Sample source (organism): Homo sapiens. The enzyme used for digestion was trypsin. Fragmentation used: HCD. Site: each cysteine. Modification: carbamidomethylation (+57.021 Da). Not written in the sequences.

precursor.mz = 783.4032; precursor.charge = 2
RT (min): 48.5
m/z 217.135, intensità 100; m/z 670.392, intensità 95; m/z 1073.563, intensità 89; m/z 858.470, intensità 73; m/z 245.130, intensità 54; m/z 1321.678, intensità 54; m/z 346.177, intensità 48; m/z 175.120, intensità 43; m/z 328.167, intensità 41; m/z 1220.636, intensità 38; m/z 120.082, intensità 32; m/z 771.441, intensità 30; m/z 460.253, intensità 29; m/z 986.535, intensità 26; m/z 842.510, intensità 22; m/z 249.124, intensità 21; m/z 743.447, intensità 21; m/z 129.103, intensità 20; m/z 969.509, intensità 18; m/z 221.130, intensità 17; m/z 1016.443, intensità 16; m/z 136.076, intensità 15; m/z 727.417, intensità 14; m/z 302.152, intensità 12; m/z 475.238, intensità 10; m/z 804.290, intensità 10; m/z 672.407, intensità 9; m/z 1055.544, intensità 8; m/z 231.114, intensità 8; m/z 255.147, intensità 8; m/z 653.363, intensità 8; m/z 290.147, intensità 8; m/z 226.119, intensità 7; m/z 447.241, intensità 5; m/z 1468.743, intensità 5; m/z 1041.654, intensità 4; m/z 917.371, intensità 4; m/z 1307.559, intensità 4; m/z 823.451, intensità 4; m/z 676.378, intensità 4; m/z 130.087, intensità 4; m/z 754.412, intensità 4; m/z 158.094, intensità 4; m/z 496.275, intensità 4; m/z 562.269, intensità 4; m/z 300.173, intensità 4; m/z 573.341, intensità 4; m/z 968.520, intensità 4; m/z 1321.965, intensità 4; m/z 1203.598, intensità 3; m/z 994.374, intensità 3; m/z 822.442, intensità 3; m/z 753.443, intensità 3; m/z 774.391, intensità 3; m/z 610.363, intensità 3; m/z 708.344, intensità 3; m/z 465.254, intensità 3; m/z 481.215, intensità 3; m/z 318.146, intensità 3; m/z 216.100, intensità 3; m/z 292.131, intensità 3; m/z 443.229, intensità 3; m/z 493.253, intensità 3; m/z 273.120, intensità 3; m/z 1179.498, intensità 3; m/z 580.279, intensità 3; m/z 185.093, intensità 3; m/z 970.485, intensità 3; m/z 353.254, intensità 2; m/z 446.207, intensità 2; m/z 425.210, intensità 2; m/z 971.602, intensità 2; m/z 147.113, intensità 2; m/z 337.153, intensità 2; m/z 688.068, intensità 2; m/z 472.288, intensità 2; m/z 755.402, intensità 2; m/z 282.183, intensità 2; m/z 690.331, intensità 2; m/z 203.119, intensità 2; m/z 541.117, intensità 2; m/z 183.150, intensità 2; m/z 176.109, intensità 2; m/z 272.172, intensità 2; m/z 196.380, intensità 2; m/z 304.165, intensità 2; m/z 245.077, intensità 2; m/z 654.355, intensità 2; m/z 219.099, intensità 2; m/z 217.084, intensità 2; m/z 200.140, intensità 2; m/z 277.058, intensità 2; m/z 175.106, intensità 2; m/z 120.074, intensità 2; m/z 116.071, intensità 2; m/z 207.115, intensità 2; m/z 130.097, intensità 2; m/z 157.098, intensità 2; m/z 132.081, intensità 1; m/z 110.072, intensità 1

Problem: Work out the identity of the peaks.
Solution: 175.120 is y1 +R, 290.147 is y2 +D, 460.253 is y4 +GL, 573.341 is y5 +I, 670.392 is y6 +P, 771.441 is y7 +T, 858.470 is y8 +S, 986.535 is y9 +Q, 1073.563 is y10 +S, 1220.636 is y11 +F, 1321.678 is y12 +T, 1468.743 is y13 +F, 245.130 is b2 +PF, 346.177 is b3 +T, 493.253 is b4 +F, 580.279 is b5 +S, 708.344 is b6 +Q, 158.094 is y1-NH3, 273.120 is y2-NH3, 443.229 is y4-NH3, 653.363 is y6-NH3, 754.412 is y7-NH3, 968.520 is y9-H2O, 969.509 is y9-NH3, 1055.544 is y10-H2O, 1203.598 is y11-NH3, 328.167 is b3-H2O, 475.238 is b4-H2O, 562.269 is b5-H2O, 690.331 is b6-H2O, 217.135 is a2, 465.254 is a4, 774.391 is parent-H2O^2, 216.100 is int SQ, 221.130 is int FT-CO, 231.114 is int FT-H2O, 249.124 is int FT, 120.082 is immonium F

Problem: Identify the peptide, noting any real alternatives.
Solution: PFTFSQSTPIGLDR
ID confidence: 99%
Competing matches: none close

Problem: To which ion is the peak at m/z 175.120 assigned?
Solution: At m/z 175.120 the ion is y1, which denotes the last residue (R), charge 1+.

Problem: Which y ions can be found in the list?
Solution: y1, y2, y4, y5, y6, y7, y8, y9, y10, y11, y12 and y13.

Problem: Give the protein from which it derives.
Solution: Spermatogenesis-associated protein 13 (SPATA13, Q96N96), residues 72 to 85.